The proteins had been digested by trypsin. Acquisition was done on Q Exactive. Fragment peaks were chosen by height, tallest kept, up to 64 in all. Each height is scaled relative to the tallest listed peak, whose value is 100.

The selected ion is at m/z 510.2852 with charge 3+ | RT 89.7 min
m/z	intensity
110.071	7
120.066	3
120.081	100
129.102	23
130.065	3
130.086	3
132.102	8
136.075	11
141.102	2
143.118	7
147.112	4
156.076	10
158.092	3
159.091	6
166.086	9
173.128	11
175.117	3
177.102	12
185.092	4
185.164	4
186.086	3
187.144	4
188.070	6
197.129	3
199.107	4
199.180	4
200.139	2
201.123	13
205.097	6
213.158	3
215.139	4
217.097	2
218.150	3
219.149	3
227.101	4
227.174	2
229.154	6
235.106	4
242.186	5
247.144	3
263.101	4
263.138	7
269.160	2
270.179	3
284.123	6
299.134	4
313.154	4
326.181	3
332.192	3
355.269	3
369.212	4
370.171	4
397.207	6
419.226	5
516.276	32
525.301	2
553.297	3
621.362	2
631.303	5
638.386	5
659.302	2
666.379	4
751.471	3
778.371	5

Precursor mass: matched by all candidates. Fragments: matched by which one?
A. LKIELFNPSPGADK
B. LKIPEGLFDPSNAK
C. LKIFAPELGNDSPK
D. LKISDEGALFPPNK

B, LKIPEGLFDPSNAK. Count of matched b and y ions: 3 for A, 11 for B, 3 for C and 3 for D.

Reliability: very high
Fragment annotation:
immonium F: 120.08
y5+: 516.28
y1-H2O+: 129.10
y2-NH3+: 201.12
int(PEG): 284.12
int(IPEG): 397.21
b2+: 242.19
b6+: 638.39
y6+: 631.30
y7+: 778.37
y4+: 419.23
int(FD-CO): 235.11
int(PE): 227.10
int(PS): 185.09
int(PSNA): 370.17
int(FD): 263.10
int(PSN): 299.13
y1+: 147.11
int(PE-CO): 199.11
b3+: 355.27
b7+: 751.47
y3+: 332.19
int(NA): 186.09
int(NA-CO): 158.09
y1-NH3+: 130.09
y2+: 218.15
y2-H2O+: 200.14
int(PEGLFD): 659.30
b6-NH3+: 621.36